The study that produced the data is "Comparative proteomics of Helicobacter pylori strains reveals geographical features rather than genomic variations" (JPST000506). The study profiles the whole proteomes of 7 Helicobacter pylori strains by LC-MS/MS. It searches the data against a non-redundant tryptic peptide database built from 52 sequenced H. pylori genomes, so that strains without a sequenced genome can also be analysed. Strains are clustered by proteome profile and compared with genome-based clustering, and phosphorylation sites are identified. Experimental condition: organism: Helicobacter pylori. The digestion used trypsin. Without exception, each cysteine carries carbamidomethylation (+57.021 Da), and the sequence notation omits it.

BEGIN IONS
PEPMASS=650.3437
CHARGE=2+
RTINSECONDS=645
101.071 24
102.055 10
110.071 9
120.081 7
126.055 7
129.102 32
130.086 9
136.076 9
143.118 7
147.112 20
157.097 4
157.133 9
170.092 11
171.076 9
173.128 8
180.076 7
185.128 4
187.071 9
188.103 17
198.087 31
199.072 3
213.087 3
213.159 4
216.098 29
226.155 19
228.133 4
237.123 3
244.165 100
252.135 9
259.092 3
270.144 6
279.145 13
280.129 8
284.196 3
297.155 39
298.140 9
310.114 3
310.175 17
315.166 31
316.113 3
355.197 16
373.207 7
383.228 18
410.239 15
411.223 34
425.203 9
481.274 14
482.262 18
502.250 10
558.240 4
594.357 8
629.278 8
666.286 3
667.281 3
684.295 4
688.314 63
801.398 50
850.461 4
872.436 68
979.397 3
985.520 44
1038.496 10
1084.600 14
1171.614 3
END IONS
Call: QSVLALGEEEPK, very high, 99%
Calculated monoisotopic mass: 1298.6718 Da | Explained intensity: 77% | Backbone bonds with an ion: 10 of 11 | Measured neutral mass: 1298.673 Da | Stretches of unproven order: G7-E8
Fragment annotation:
147.112  y1+
244.165  y2+
373.207  y3+
502.250  y4+
688.314  y6+
801.398  y7+
872.436  y8+
985.520  y9+
1171.614  y11+
216.098  b2+
315.166  b3+
129.102  y1-H2O+
130.086  y1-NH3+
226.155  y2-H2O+
355.197  y3-H2O+
198.087  b2-H2O+
199.072  b2-NH3+
297.155  b3-H2O+
298.140  b3-NH3+
410.239  b4-H2O+
411.223  b4-NH3+
481.274  b5-H2O+
482.262  b5-NH3+
594.357  b6-H2O+
101.071  a1+
188.103  a2+
157.133  internal-LA-CO
185.128  internal-LA
187.071  internal-GE
213.159  internal-VL
259.092  internal-EE
284.196  internal-VLA
316.113  internal-GEE
102.055  immonium E